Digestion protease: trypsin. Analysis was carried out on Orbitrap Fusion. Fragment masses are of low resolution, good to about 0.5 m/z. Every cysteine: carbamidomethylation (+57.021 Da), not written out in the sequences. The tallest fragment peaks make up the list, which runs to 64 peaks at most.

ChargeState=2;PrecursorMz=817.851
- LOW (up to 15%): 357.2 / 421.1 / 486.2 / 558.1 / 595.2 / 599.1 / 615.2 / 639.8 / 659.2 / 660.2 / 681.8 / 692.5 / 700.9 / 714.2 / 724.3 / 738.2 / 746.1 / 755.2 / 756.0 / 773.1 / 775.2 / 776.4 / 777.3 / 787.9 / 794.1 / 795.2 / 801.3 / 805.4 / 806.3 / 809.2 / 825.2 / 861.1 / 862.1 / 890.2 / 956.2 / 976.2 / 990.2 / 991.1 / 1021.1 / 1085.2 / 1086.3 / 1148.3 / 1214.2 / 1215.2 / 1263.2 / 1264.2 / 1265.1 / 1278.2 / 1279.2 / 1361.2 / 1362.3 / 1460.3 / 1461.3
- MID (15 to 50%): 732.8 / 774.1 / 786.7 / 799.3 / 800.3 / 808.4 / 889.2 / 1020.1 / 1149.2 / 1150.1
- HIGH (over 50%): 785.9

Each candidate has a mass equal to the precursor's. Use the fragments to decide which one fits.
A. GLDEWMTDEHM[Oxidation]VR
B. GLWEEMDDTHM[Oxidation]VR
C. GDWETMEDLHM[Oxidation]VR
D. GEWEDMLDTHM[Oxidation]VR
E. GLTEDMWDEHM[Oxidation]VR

B, namely GLWEEMDDTHM[Oxidation]VR. Ion types: b and y; matched: 7 for A, 20 for B, 7 for C, 11 for D and 7 for E.

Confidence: very high, 99%
Fragment annotation:
ion	m/z
b3	357.2
y3	421.1
b4	486.2
y4	558.1
b5	615.2
y10++	639.8
y5	659.2
y5 13C	660.2
y11++	732.8
b6	746.1
y6	774.1
y6 13C	775.2
parent-H2O++	808.4
b7	861.1
b7 13C	862.1
y7	889.2
y7 13C	890.2
b8	976.2
y8	1020.1
y8 13C	1021.1
y9	1149.2
y9 13C	1150.1
b10	1214.2
b10 13C	1215.2
y10	1278.2
b11	1361.2
b11 13C	1362.3
b12	1460.3
b12 13C	1461.3